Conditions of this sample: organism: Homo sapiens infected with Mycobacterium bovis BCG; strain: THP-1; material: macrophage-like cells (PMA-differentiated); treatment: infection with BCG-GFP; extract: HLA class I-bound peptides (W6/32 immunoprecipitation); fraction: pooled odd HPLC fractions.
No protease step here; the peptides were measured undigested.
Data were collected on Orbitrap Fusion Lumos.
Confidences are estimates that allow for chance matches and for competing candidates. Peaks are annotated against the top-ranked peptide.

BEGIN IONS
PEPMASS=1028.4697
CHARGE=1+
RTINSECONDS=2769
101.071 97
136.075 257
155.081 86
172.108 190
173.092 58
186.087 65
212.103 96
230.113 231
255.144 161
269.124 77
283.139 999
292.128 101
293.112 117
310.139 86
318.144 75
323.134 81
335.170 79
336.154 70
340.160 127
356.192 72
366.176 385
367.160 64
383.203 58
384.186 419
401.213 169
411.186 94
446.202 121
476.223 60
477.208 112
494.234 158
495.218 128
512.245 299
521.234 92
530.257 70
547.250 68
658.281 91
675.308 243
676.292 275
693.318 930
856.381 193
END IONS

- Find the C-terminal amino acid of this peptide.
  Y, tyrosine.

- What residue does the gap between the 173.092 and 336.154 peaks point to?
  The distance between the peaks is 163.062, which fits the residue mass of tyrosine (Y), 163.063.

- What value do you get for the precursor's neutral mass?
  Take the m/z, subtract 1.00728, multiply what remains by 1, and you get 1027.462 Da.

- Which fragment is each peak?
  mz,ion
310.139,y2 +QY
411.186,y3 +T
693.318,y6 +PGQ
856.381,y7 +Y
173.092,b2 +TA
336.154,b3 +Y
292.128,y2-H2O
521.234,y4-H2O
675.308,y6-H2O
676.292,y6-NH3
283.139,PGQ internal
318.144,YPG internal
384.186,PGQT internal
446.202,YPGQ internal
512.245,PGQTQ internal
101.071,Imm-Q
136.075,Imm-Y

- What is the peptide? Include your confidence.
  * TAYPGQTQY (good)

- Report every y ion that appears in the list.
  y2, y3, y6 and y7.

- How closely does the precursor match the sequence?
  Using the theoretical m/z of 1028.4684, one obtains an error of +1.3 ppm.